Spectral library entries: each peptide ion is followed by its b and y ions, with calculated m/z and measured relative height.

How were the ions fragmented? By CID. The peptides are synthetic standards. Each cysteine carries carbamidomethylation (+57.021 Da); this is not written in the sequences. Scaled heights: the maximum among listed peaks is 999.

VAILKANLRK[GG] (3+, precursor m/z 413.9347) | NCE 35
171.113 130 b2
284.197 20 b3
422.262 30 y6^2
478.804 270 y7^2
490.324 20 b9^2
535.346 999 y8^2
570.864 420 y9^2

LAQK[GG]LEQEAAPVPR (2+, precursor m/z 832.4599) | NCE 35
272.172 170 y2
313.187 10 b3
371.240 40 y3
468.293 999 y4
539.330 599 y5
555.325 110 b4
610.367 260 y6
668.409 160 b5
676.370 70 y11^2
739.410 170 y7
740.399 110 y12^2
775.918 190 y13^2
797.452 150 b6
867.468 200 y8
925.510 90 b7
996.511 320 y9
1054.553 130 b8
1109.595 210 y10
1125.590 320 b9
1196.627 719 b10
1293.680 20 b11
1351.733 60 y11
1392.748 300 b12

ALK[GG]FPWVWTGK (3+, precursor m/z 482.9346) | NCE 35
147.113 10 y1
185.128 160 b2
204.134 30 y2
246.134 50 y4^2
287.671 40 b4^2
295.668 100 y5^2
305.182 60 y3
336.197 80 b5^2
427.266 160 b3
429.237 390 b6^2
437.235 350 y7^2
491.261 589 y4
510.769 210 y8^2
571.811 30 b8^2
574.335 260 b4
590.330 759 y5
622.335 30 b9^2
631.838 999 y9^2
650.846 30 b10^2
671.388 90 b5
688.380 20 y10^2
776.409 100 y6
857.467 170 b6
873.462 90 y7
956.535 40 b7

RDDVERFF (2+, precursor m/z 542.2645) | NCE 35
272.135 30 b2
313.155 15 y2
386.191 89 b6^2
387.162 119 b3
459.725 60 b7^2
469.256 283 y3
486.231 30 b4
615.273 60 b5
697.367 999 y5
812.394 45 y6

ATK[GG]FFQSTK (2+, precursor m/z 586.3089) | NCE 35
248.160 50 y2
281.653 20 b4^2
335.193 300 y3
379.198 30 y6^2
415.230 330 b3
463.251 200 y4
500.267 999 y7^2
513.256 20 b8^2
550.790 250 y8^2
562.298 160 b4
610.320 410 y5
709.367 100 b5
757.388 889 y6
837.425 180 b6
924.457 50 b7
999.526 150 y7
1025.505 70 b8

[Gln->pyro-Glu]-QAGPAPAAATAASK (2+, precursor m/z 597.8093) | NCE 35
234.145 20 y2
305.182 20 y3
337.151 120 b4
376.219 20 y4
394.219 20 y9^2
408.188 410 b5
477.267 50 y5
478.264 40 y11^2
505.241 30 b6
506.775 100 y12^2
548.304 110 y6
576.278 80 b7
619.341 100 y7
647.315 60 b8
690.378 20 y8
718.352 40 b9
787.431 999 y9
819.400 20 b10
961.474 30 b12
1048.506 20 b13

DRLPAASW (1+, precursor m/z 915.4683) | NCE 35
272.135 20 b2
385.219 30 b3
531.256 90 y5
553.309 10 b5
624.346 30 b6
644.340 40 y6
711.378 120 b7
800.441 999 y7

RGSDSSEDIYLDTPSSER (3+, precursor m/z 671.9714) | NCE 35
288.143 40 y5^2
301.162 10 b3
304.162 20 y2
338.667 60 y6^2
391.194 40 y3
396.180 20 y7^2
416.189 20 b4
417.665 60 b8^2
452.722 60 y8^2
474.207 310 b9^2
478.226 50 y4
534.254 170 y9^2
555.739 559 b10^2
575.278 699 y5
590.253 50 b6
590.796 40 y10^2
612.281 979 b11^2
648.309 30 y11^2
676.326 10 y6
719.295 30 b7
720.318 999 b13^2
756.347 10 y13^2
768.844 20 b14^2
791.353 849 y7
812.360 30 b15^2
834.322 230 b8
855.876 30 b16^2
857.376 20 y15^2
904.437 200 y8
920.398 60 b17^2
929.403 10 y17^2
947.406 509 b9
1067.500 90 y9
1110.470 380 b10
1223.554 40 b11
1338.581 30 b12

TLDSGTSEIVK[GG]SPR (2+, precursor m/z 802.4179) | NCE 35
272.172 140 y2
330.166 50 b3
359.204 799 y3
417.198 40 b4
474.219 30 b5
515.288 10 y8^2
565.812 20 y9^2
575.267 90 b6
594.323 30 y10^2
601.342 999 y4
623.320 10 b11^2
637.839 210 y11^2
662.299 40 b7
695.352 440 y12^2
700.410 889 y5
715.362 20 b13^2
751.894 40 y13^2
791.342 90 b8
813.494 410 y6
904.426 220 b9
942.537 270 y7
1003.494 200 b10
1029.569 440 y8
1130.616 160 y9
1187.638 170 y10
1245.632 609 b11
1274.670 90 y11
1332.664 120 b12
1389.697 100 y12

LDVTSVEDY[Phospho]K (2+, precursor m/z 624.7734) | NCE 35
229.118 110 b2
328.187 130 b3
367.144 20 y5^2
390.142 300 y2
410.660 40 y6^2
429.234 180 b4
461.184 30 y7^2
505.169 120 y3
510.718 200 y8^2
516.266 130 b5
568.231 110 y9^2
615.335 999 b6
634.212 130 y4
733.280 240 y5
744.377 80 b7
820.312 579 y6
859.404 200 b8
921.360 659 y7
1020.429 360 y8
1102.434 170 b9
1135.455 60 y9

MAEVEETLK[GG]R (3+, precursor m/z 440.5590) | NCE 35
175.119 150 y1
203.085 110 b2
265.674 30 y3^2
316.198 100 y4^2
332.127 80 b3
380.719 30 y5^2
417.257 340 y2
431.196 779 b4
494.775 180 y7^2
530.341 879 y3
559.296 529 y8^2
560.238 60 b5
573.279 20 b9^2
594.815 999 y9^2
631.389 90 y4
689.281 70 b6
760.431 50 y5
790.329 40 b7
889.474 30 y6